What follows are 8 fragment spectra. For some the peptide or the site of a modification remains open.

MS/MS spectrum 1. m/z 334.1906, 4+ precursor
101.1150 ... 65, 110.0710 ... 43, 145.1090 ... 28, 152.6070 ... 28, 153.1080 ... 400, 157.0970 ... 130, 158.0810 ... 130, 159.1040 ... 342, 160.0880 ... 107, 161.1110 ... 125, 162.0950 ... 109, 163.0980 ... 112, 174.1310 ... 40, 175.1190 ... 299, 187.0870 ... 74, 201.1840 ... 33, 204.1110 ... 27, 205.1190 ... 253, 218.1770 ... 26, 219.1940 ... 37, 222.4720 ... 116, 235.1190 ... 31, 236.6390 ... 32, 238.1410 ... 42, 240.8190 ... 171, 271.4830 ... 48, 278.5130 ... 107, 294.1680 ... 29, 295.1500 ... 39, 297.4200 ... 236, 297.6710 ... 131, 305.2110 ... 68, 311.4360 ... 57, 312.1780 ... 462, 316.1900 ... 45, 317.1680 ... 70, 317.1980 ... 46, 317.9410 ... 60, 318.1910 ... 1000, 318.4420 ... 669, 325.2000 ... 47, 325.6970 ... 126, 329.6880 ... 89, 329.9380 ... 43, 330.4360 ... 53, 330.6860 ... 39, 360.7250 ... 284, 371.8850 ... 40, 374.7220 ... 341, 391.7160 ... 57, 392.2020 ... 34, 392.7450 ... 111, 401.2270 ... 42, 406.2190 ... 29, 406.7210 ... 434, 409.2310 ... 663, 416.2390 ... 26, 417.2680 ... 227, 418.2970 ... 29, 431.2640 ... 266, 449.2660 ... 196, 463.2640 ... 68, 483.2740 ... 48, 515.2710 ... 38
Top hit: [iTRAQ8plex]-FRGM[Oxidation]LPHR (0.40)
Matched peaks:
| m/z | ion |
|---|---|
| 318.1910 | parent-CH4SO^4 |
| 318.4420 | parent-CH4SO^4+i |
| 409.2310 | y3 |
| 312.1780 | y2 |
| 406.7210 | b4^2 |
| 175.1190 | y1 |
| 205.1190 | y3^2 |
| 329.6880 | parent-H2O^4 |
| 305.2110 | whole tag |
| 463.2640 | b5^2 |
| 110.0710 | immonium H |
| 329.9380 | parent-NH3^4 |
| 295.1500 | y2-NH3 |
| 392.2020 | y3-NH3 |
| 294.1680 | y2-H2O |

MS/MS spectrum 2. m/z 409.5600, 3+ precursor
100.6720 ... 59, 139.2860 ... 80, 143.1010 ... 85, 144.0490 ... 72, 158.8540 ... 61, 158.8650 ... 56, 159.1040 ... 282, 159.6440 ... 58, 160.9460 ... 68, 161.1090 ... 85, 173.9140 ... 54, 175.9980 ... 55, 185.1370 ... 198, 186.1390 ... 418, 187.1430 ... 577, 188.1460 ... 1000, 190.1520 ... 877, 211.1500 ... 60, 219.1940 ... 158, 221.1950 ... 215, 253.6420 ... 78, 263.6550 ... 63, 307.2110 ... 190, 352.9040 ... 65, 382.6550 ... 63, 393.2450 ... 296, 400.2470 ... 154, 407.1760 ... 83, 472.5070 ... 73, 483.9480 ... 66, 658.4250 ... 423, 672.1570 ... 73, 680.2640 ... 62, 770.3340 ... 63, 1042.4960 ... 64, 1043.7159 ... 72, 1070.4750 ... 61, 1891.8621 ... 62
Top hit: unidentified

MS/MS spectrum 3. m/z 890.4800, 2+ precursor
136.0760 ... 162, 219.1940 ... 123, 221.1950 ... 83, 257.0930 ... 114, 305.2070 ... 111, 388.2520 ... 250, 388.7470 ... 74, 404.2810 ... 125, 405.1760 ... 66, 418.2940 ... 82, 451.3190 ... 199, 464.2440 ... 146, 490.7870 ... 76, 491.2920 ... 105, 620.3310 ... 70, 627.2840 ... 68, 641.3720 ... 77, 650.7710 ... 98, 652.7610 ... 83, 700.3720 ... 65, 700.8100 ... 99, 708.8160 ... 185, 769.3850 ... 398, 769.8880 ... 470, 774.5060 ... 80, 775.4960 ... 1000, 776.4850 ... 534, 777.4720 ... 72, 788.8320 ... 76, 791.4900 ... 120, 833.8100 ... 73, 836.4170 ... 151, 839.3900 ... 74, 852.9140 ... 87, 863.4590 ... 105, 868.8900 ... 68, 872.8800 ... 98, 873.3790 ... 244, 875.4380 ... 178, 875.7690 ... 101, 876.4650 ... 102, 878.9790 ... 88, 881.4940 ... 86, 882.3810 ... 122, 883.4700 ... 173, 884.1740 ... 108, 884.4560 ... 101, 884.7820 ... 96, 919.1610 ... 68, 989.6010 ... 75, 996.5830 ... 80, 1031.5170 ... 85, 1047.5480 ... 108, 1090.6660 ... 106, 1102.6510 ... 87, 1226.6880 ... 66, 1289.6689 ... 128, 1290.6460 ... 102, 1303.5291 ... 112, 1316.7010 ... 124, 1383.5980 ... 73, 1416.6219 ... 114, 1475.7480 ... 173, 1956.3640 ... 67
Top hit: [iTRAQ8plex]-WELLQQVDTSTR (0.50)
Matched peaks:
| m/z | ion |
|---|---|
| 464.2440 | y4 |
| 1289.6689 | y11 |
| 1316.7010 | b8 |
| 1047.5480 | y9 |
| 491.2920 | b1 |
| 620.3310 | b2 |

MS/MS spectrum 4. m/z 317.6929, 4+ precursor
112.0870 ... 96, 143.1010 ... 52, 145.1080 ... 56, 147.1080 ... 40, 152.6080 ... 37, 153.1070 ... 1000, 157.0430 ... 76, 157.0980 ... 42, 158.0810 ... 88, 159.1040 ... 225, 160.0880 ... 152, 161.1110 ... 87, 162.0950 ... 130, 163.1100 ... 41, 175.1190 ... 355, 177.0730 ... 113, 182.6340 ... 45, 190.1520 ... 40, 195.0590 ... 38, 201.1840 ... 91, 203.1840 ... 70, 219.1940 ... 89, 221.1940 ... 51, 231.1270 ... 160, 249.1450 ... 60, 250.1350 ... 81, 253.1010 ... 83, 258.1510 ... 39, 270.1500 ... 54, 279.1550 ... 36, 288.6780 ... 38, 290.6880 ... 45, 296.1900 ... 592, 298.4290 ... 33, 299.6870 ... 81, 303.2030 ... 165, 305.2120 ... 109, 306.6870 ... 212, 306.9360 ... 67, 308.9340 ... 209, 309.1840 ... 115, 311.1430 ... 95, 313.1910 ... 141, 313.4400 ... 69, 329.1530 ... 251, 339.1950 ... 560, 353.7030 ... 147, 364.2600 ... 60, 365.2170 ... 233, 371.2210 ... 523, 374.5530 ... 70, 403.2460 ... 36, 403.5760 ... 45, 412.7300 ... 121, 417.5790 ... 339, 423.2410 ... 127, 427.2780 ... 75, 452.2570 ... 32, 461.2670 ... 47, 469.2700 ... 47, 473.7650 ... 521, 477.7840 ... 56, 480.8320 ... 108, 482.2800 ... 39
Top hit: [iTRAQ8plex]-TRDFLRR (0.55)
Matched peaks:
| m/z | ion |
|---|---|
| 296.1900 | y4^2 |
| 339.1950 | b3^2 |
| 175.1190 | y1 |
| 365.2170 | b6^3 |
| 353.7030 | y5^2 |
| 313.1910 | parent-H2O^4 |
| 423.2410 | y6-NH3^2 |
| 412.7300 | b4^2 |
| 305.2120 | whole tag |
| 112.0870 | immonium R-NH3 |
| 427.2780 | y3-NH3 |
| 313.4400 | parent-NH3^4 |
| 469.2700 | b5^2 |

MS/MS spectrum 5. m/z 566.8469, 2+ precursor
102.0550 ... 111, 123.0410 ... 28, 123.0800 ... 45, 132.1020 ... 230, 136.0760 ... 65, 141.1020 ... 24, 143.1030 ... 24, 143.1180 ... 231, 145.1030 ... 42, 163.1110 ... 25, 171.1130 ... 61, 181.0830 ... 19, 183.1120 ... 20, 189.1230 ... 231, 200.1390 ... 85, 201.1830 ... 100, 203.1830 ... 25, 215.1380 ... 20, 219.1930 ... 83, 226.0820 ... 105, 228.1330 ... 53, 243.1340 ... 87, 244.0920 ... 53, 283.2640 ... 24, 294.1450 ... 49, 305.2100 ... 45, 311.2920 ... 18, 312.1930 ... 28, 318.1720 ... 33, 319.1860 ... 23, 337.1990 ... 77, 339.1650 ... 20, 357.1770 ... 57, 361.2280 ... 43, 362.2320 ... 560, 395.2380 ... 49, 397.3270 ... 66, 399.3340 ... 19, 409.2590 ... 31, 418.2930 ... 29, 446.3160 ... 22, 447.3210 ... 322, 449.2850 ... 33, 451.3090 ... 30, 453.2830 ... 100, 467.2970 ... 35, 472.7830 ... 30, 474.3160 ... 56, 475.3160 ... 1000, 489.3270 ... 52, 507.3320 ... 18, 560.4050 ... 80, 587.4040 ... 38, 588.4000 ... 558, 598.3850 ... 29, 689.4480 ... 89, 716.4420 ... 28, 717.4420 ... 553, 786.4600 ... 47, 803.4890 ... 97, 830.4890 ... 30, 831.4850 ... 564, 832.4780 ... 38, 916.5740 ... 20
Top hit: [iTRAQ8plex]-GILENLGL (0.90)
Matched peaks:
| m/z | ion |
|---|---|
| 475.3160 | b2 |
| 831.4850 | b5 |
| 362.2320 | b1 |
| 588.4000 | b3 |
| 717.4420 | b4 |
| 447.3210 | a2 |
| 189.1230 | y2 |
| 132.1020 | y1 |
| 102.0550 | immonium E |
| 226.0820 | int(EN-H2O) |
| 803.4890 | a5 |
| 689.4480 | a4 |
| 243.1340 | int(LE) |
| 200.1390 | int(NL-CO) |
| 560.4050 | a3 |
| 171.1130 | y2-H2O |
| 357.1770 | int(LEN) |
| 244.0920 | int(EN) |
| 228.1330 | int(NL) |
| 305.2100 | whole tag |
| 215.1380 | int(LE-CO) |
| 339.1650 | int(LEN-H2O) |

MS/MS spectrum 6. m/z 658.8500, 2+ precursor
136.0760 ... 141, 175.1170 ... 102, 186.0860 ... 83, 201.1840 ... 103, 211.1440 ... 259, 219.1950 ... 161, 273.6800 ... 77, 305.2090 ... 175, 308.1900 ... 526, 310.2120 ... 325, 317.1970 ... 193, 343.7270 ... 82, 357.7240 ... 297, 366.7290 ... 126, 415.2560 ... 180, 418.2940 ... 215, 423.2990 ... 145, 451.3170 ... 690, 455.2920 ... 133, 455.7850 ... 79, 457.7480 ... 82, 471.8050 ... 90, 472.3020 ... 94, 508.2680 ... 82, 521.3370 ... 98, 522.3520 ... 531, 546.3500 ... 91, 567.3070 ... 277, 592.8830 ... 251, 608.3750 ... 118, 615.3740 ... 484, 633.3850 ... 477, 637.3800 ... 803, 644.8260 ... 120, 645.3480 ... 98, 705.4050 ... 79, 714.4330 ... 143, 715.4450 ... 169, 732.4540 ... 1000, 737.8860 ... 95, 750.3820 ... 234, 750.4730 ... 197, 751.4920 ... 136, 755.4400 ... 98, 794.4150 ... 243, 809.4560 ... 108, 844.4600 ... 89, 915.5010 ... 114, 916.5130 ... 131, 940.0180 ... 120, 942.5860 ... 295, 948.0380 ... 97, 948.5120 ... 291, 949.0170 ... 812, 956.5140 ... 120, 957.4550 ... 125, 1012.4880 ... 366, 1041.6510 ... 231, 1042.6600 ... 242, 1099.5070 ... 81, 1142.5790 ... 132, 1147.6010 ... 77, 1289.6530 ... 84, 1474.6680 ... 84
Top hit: unknown

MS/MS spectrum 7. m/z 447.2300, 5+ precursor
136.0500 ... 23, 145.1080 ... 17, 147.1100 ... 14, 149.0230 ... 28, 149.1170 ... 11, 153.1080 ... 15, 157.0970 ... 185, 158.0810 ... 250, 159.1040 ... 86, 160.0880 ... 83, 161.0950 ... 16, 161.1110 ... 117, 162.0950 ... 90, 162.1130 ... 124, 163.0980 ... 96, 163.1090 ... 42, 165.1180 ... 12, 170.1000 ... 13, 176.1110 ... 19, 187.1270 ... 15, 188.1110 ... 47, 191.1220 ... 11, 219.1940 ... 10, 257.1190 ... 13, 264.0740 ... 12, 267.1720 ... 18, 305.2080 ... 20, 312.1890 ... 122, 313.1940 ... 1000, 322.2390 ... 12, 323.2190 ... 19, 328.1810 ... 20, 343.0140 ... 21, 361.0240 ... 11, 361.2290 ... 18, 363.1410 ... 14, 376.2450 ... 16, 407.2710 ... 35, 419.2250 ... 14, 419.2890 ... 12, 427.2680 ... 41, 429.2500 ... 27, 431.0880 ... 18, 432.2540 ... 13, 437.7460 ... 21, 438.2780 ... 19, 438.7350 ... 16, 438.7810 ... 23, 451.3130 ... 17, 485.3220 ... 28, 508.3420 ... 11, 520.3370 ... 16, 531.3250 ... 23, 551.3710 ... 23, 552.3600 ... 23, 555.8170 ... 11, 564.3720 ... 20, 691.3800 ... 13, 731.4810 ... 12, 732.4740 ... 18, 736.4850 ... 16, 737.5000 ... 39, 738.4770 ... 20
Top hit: unidentified

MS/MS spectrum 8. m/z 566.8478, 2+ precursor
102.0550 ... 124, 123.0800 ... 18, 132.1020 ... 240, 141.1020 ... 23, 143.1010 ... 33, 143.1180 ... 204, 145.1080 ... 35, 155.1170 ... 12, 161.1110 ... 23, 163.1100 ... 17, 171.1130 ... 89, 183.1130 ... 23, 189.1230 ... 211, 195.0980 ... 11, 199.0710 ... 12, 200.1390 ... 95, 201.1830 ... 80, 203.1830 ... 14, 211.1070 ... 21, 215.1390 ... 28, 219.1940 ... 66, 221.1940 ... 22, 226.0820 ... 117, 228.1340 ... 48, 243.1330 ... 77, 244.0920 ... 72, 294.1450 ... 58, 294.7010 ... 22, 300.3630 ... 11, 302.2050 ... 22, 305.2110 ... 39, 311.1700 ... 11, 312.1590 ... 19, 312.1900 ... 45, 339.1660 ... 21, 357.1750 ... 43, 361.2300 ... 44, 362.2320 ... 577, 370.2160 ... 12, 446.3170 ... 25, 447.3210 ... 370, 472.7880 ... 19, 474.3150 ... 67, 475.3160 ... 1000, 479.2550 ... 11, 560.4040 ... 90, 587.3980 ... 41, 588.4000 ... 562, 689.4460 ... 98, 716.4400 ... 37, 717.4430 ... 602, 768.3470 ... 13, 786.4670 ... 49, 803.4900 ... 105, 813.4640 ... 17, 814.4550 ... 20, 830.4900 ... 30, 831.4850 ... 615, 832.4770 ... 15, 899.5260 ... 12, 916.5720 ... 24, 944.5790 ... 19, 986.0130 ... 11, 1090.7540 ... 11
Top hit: [iTRAQ8plex]-GILENLGL (0.95)
Matched peaks:
| m/z | ion |
|---|---|
| 475.3160 | b2 |
| 831.4850 | b5 |
| 717.4430 | b4 |
| 362.2320 | b1 |
| 588.4000 | b3 |
| 447.3210 | a2 |
| 132.1020 | y1 |
| 189.1230 | y2 |
| 102.0550 | immonium E |
| 226.0820 | int(EN-H2O) |
| 803.4900 | a5 |
| 689.4460 | a4 |
| 200.1390 | int(NL-CO) |
| 560.4040 | a3 |
| 171.1130 | y2-H2O |
| 243.1330 | int(LE) |
| 244.0920 | int(EN) |
| 228.1340 | int(NL) |
| 357.1750 | int(LEN) |
| 305.2110 | whole tag |
| 215.1390 | int(LE-CO) |
| 302.2050 | y3 |
| 339.1660 | int(LEN-H2O) |
| 814.4550 | b5-NH3 |

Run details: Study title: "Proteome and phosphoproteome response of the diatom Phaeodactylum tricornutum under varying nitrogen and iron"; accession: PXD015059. Taxon: Phaeodactylum tricornutum. The digesting enzyme was trypsin. What were the spectra measured on? LTQ Orbitrap Velos.